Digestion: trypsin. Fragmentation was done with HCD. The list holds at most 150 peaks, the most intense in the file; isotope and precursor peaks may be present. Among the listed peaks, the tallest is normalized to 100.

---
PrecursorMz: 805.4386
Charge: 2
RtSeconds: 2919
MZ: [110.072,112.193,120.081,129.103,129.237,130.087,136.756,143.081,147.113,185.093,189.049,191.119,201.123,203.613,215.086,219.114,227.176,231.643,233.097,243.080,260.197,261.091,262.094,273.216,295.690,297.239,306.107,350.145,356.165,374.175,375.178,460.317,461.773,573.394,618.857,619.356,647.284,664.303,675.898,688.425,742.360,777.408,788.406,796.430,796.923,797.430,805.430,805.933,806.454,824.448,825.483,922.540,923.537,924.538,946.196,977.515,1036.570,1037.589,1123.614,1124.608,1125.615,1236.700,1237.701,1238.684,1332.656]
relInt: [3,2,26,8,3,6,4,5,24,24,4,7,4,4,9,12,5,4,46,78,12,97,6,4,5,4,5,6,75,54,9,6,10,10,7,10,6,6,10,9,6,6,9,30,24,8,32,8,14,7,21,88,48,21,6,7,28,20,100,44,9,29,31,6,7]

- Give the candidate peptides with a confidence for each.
    (ac)-SMLLSNPHDLSLLK | 99%

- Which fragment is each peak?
  147.11 y1, 260.20 y2, 460.32 y4, 573.39 y5, 688.43 y6, 825.48 y7, 922.54 y8, 461.77 y8 2+, 1123.61 y10, 1236.70 y11, 618.86 y11 2+, 261.09 b2, 374.18 b3, 129.10 y1-H2O, 130.09 y1-NH3, 243.08 b2-H2O, 356.17 b3-H2O, 1332.66 b12-H2O, 233.10 a2, 796.43 parent-H2O 2+, 201.12 internal LS, 227.18 internal LL, 350.15 internal PHD, 110.07 H immonium, 262.09 b2 13C, 375.18 b3 13C, 619.36 y11 2+ 13C, 923.54 y8 13C, 924.54 y8 13C2, 1124.61 y10 13C, 1125.62 y10 13C2, 1237.70 y11 13C

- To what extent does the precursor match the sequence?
  The calculated m/z is 805.4345, so the error is +5.0 ppm.

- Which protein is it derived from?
  Protein DDI1 homolog 1 (DDI1, Q8WTU0), residues 148 to 161.

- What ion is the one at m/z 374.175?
  The annotation at m/z 374.175 is b3, which stands for the first 3 residues (SML), charge 1+.